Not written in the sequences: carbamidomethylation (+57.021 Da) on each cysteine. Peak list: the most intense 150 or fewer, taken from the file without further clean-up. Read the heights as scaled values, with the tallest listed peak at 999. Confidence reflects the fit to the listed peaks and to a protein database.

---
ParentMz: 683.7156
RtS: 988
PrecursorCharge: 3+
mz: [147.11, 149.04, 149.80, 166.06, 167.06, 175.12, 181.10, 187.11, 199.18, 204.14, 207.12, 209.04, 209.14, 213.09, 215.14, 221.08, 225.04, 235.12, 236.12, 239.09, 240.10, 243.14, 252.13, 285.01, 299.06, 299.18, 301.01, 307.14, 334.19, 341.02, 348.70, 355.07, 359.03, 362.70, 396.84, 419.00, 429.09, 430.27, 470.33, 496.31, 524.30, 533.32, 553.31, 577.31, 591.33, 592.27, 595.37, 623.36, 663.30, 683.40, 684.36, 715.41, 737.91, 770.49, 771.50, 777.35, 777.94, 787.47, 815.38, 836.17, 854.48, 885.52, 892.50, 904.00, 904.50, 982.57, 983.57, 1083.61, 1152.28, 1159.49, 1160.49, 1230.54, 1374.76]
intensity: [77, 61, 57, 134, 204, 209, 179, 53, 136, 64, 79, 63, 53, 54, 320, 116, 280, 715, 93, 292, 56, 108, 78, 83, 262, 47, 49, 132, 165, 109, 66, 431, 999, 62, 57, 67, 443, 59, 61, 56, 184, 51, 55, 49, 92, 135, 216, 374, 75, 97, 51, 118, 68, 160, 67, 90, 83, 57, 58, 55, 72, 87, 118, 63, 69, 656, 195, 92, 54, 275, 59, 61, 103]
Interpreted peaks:
  147.11 y1+
  430.27 y4+
  770.49 y7+
  885.52 y8+
  982.57 y9+
  1083.61 y10+
  1374.76 y13+
  904.00 y17++
  243.14 b2+
  207.12 y4-NH3++
  777.94 y15-H2O++
  215.14 a2+
  771.50 y7+ 13C
  904.50 y17++ 13C
  983.57 y9+ 13C
Peptide: LEPHVVGPHTPDLARPVSK
Est. probability: 0.90
Modifications: none; Chemical formula: C92H149N27O26; Precursor error: +4.0 ppm; Explained intensity: 21%; Backbone bonds with an ion: 8 of 18; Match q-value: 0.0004; Species: Nitrospira moscoviensis; Order taken from the database: L1-E2, P3-V6, G7-H9, L13-R15, P16-S18

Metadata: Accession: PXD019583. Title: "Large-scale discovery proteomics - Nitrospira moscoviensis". Taxonomy: Nitrospira moscoviensis. Recorded for this sample: strain: M-1; genome: NZ_CP011801.1; material: cells; medium: NOB mineral salts medium with nitrite; setting: membrane bioreactor, steady state; extract: membrane protein fraction (DDM solubilised). The proteins underwent trypsin digestion. The experiment used Q Exactive as its mass spectrometer.